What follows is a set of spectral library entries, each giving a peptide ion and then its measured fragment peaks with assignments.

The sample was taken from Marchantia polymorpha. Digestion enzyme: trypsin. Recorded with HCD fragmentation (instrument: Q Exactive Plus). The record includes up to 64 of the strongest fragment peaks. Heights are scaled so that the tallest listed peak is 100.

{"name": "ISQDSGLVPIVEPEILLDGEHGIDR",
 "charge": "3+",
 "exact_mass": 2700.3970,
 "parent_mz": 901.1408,
 "peaks": {"101.0710": [12.7, "immonium Q"],"105.7223": 5.9,"105.7784": 5.5,"120.0803": 8.2,"129.1019": 5.0,"136.0750": 6.0,"147.1122": 4.0,"175.1184": [14.3, "y1"],"183.1485": [21.5, "int PI-28"],"201.1228": [5.7, "b2"],"211.1436": [24.3, "int PI"],"216.0967": [4.9, "int SQ"],"227.1015": [3.8, "int EP"],"229.1167": [4.6, "int VE"],"244.0917": [7.4, "int QD"],"258.1433": [8.2, "int SGL"],"310.2106": [20.5, "int LVP"],"311.1707": [5.7, "b3-18"],"331.1225": [13.1, "int SQD"],"340.1854": [6.3, "int PEI"],"345.1746": 4.5,"357.2120": [7.8, "int SGLV"],"373.1706": [14.4, "int DSGL"],"411.2593": 5.2,"439.2529": [34.1, "int PIVE"],"444.2071": [6.8, "b4"],"460.2484": [4.8, "y4"],"472.2398": 10.6,"484.2007": 4.1,"570.2504": [9.0, "b6-18"],"571.2378": [4.1, "b6-17"],"588.2610": [11.0, "b6"],"597.3065": [8.4, "y5"],"600.2939": 4.5,"665.3468": [4.4, "int PIVEPE"],"669.3181": 6.1,"670.2998": 3.9,"673.3463": [5.1, "a7"],"683.3318": [5.7, "b7-18"],"687.3330": 8.0,"701.3415": [10.2, "b7"],"732.3747": [28.1, "y13^2"],"778.4251": 3.9,"782.3967": [6.5, "b8-18"],"783.3735": [28.8, "y7"],"787.8892": [5.9, "y14-18^2"],"796.8967": [14.1, "y14^2"],"800.4196": [8.9, "b8"],"846.4316": [15.6, "y15^2"],"898.3998": [13.8, "y8"],"899.3919": 4.6,"942.4866": [7.2, "y17-18^2"],"951.4990": [100.0, "y17^2"],"951.8092": 4.1,"1001.0325": [17.8, "y18^2"],"1011.4827": [15.6, "y9"],"1124.5662": [16.1, "y10"],"1125.5543": 7.4,"1237.6353": 6.0,"1463.7406": [55.2, "y13"],"1465.7299": 6.1,"1592.8081": 10.0,"1691.8076": 5.6,"1901.9442": 5.4}}
Reliability: 99%

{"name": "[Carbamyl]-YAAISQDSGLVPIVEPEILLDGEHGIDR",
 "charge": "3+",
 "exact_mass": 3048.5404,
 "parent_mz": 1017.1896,
 "peaks": {"105.7228": 3.7,"105.7784": 2.5,"136.0757": [2.7, "immonium Y"],"175.1186": [7.0, "y1"],"179.0808": [3.2, "a1"],"183.1486": [8.5, "int PI-28"],"207.0756": [13.2, "b1"],"211.1436": [12.4, "int PI"],"216.0969": [2.6, "int SQ"],"258.1446": [5.8, "int SGL"],"260.0867": [2.4, "int DSG"],"278.1129": [71.4, "b2"],"306.1430": 3.1,"310.2119": [12.1, "int LVP"],"321.1541": [3.0, "a3"],"331.1246": [5.7, "int SQD"],"345.1743": 2.7,"349.1497": [100.0, "b3"],"357.2127": [3.6, "int SGLV"],"373.1720": [10.2, "int DSGL"],"411.2595": 3.3,"439.2545": [16.1, "int PIVE"],"460.2513": [4.2, "y4"],"462.2339": [26.3, "b4"],"472.2405": 8.1,"484.2009": 2.5,"531.2458": 2.5,"538.3223": 3.2,"549.2656": [6.1, "b5"],"570.2485": 6.4,"571.2432": 3.1,"588.2596": 8.2,"597.3065": [6.5, "y5"],"600.2935": 2.6,"659.3228": 3.3,"669.3160": 5.5,"687.3311": 7.8,"732.3759": [15.9, "y13^2"],"778.4254": 2.5,"783.3722": [19.1, "y7"],"787.8887": [2.7, "y14-18^2"],"796.8984": [3.9, "y14^2"],"846.4286": [8.1, "y15^2"],"846.9417": 5.1,"898.3990": [7.5, "y8"],"918.3835": 2.7,"942.4948": [5.8, "y17-18^2"],"951.5001": [66.5, "y17^2"],"1001.0345": [13.9, "y18^2"],"1011.4832": [6.5, "y9"],"1086.5887": 3.9,"1124.5692": [8.0, "y10"],"1129.5909": 2.6,"1130.1034": 4.0,"1187.1064": [2.7, "y22^2"],"1237.6312": 3.6,"1242.6249": [3.2, "y23-17^2"],"1294.6694": [7.9, "y24^2"],"1295.6461": [3.5, "b24^2"],"1463.7457": [36.8, "y13"],"1465.7278": 3.7,"1592.7834": [12.4, "y14"],"1691.8615": [7.3, "y15"],"1901.9985": [31.3, "y17"]}}
Reliability: 90%

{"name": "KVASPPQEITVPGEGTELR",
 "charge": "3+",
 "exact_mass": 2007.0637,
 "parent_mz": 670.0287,
 "peaks": {"102.0552": [11.2, "immonium E"],"120.0808": 8.8,"129.1021": 44.2,"136.0752": 34.8,"143.1177": 7.3,"147.1124": 10.0,"155.0810": 6.7,"157.0975": 7.6,"171.1120": 14.4,"173.1279": 11.0,"175.1183": [15.5, "y1"],"185.0921": 6.9,"197.1279": 5.6,"199.1798": 25.1,"201.1223": 5.4,"224.1018": 12.8,"227.1744": 14.1,"243.1333": 8.2,"267.1076": 6.6,"288.2014": [6.1, "y2"],"363.1865": 6.3,"376.6679": 6.1,"386.2385": [10.6, "b4"],"429.7190": [34.7, "y8^2"],"452.2096": [7.8, "int PPQE"],"476.2682": 5.2,"493.7644": 16.2,"515.2253": 9.5,"517.2850": [9.0, "b10-18^2"],"575.3126": [7.1, "y5"],"584.6397": 13.1,"589.2789": 14.5,"613.3232": 9.5,"614.2900": 8.9,"648.3309": 9.2,"676.3108": 10.4,"701.3272": 5.2,"704.3510": [6.3, "y6"],"708.3950": [6.4, "b7"],"745.8663": 7.2,"749.3908": 5.4,"761.3798": [16.0, "y7"],"770.3441": 12.4,"777.3571": 11.5,"788.3557": 9.4,"820.4234": [10.1, "b8-17"],"827.9243": 8.7,"837.4353": [9.1, "b8"],"858.4293": [100.0, "y8"],"876.4554": 14.5,"883.4319": 6.3,"891.4055": 10.7,"957.5003": [6.8, "y9"],"959.4744": 17.3,"960.4575": 5.5,"978.4314": 15.8,"986.5269": 24.9,"1033.5548": [12.5, "b10-18"],"1058.5426": [10.9, "y10"],"1062.5278": 5.3,"1069.4729": 11.2,"1097.5580": 6.7,"1107.4666": 7.8,"1150.6370": [6.3, "b11"]}}
Reliability: 99%

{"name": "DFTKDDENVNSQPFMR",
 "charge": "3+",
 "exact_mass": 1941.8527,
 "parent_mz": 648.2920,
 "peaks": {"101.0709": [8.1, "immonium Q"],"102.0552": [3.3, "immonium E"],"104.0531": [3.7, "immonium M"],"110.0714": 3.2,"120.0807": [12.2, "immonium F"],"129.1019": 18.5,"136.0753": 13.4,"147.1123": 5.0,"158.0919": [2.9, "y1-17"],"175.0860": 3.0,"175.1185": [21.4, "y1"],"184.0705": [3.5, "int NS-18"],"186.1232": [3.2, "int NV-28"],"192.1016": 4.5,"202.0813": [8.5, "int NS"],"203.0656": [3.7, "int DD-28"],"214.1177": [6.6, "int NV"],"216.0975": [5.2, "int SQ"],"217.1332": [3.2, "int PF-28"],"230.1489": [5.9, "int TK"],"231.0606": [4.0, "int DD"],"235.1073": [47.1, "a2"],"237.1221": 6.6,"244.0924": [3.4, "int EN"],"245.1282": [3.8, "int PF"],"263.1028": [11.7, "b2"],"265.1175": 3.8,"275.6428": [14.2, "y4^2"],"289.1322": [3.0, "y2-17"],"301.1508": [2.8, "int VNS"],"306.1585": [6.2, "y2"],"330.6671": 4.2,"453.2272": [8.0, "y3"],"532.7275": [2.9, "b9^2"],"533.2511": [11.4, "y4-17"],"550.2793": [100.0, "y4"],"589.2467": 4.5,"607.2672": [3.9, "b5"],"624.7599": 5.2,"633.2673": [3.1, "b11^2"],"636.3120": 3.0,"659.4108": 5.4,"661.3105": [5.3, "y5-17"],"678.3375": [13.0, "y5"],"703.2877": 9.1,"722.2917": [6.3, "b6"],"748.3441": [3.1, "y6-17"],"765.3686": [34.1, "y6"],"789.9146": 3.2,"790.4100": 4.6,"790.9146": 8.5,"802.3507": 3.7,"833.3357": [3.6, "b7-18"],"851.3384": [14.1, "b7"],"861.3992": [3.7, "y7-18"],"862.3874": [14.1, "y7-17"],"879.4121": [44.8, "y7"],"881.4061": 3.7,"947.3671": [3.5, "b8-18"],"948.3561": [9.4, "b8-17"],"965.3801": [27.8, "b8"],"1031.5903": 7.7,"1064.4453": [6.7, "b9"],"1065.4348": 4.2}}
Reliability: 99%

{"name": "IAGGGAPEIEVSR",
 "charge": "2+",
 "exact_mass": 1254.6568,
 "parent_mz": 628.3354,
 "peaks": {"101.0713": 3.9,"102.0550": [3.5, "immonium E"],"119.0605": 3.6,"120.0807": 13.1,"129.1022": 8.5,"130.0857": 4.5,"136.0755": 15.2,"143.1175": 10.6,"147.1123": 7.4,"157.1333": [39.3, "a2"],"171.1119": 5.7,"172.0714": [6.3, "int GGG"],"173.1279": 3.8,"175.1185": [11.4, "y1"],"185.1282": [33.4, "b2"],"186.0867": [3.5, "int AGG"],"198.0863": 3.8,"200.1399": 4.1,"201.1228": 5.0,"215.1141": 9.5,"216.0976": 19.0,"219.1482": 16.0,"227.1017": [4.4, "int PE"],"242.1496": [11.3, "b3"],"243.1086": [16.3, "int AGGG"],"246.1555": 4.1,"262.1508": [4.7, "y2"],"269.1237": 5.1,"285.1546": 3.7,"286.1495": 12.8,"299.1715": [5.9, "b4"],"311.1707": 4.4,"314.1452": 31.7,"328.1964": [4.4, "a5"],"329.1810": 7.5,"356.1926": [4.3, "b5"],"361.2170": [4.0, "y3"],"382.2066": 7.0,"399.2344": [13.3, "a6"],"409.2182": [4.2, "b6-18"],"415.1761": 3.6,"415.2242": [27.8, "y7^2"],"427.2288": [4.6, "b6"],"460.2388": 7.3,"490.2610": [7.0, "y4"],"497.2249": 3.5,"501.2563": 3.9,"531.2167": 4.1,"603.3464": [9.2, "y5"],"610.3217": 3.6,"611.3135": 3.8,"658.3493": 12.8,"741.4130": 5.3,"743.4031": 6.8,"829.4395": [100.0, "y7"],"855.4642": 10.7,"900.4736": [7.4, "y8"],"926.4971": 8.0,"957.5048": [11.4, "y9"],"958.4890": 3.9,"1008.4821": 9.1,"1014.5131": [10.8, "y10"],"1071.5409": [67.2, "y11"],"1142.5787": [20.5, "y12"]}}
Reliability: 99%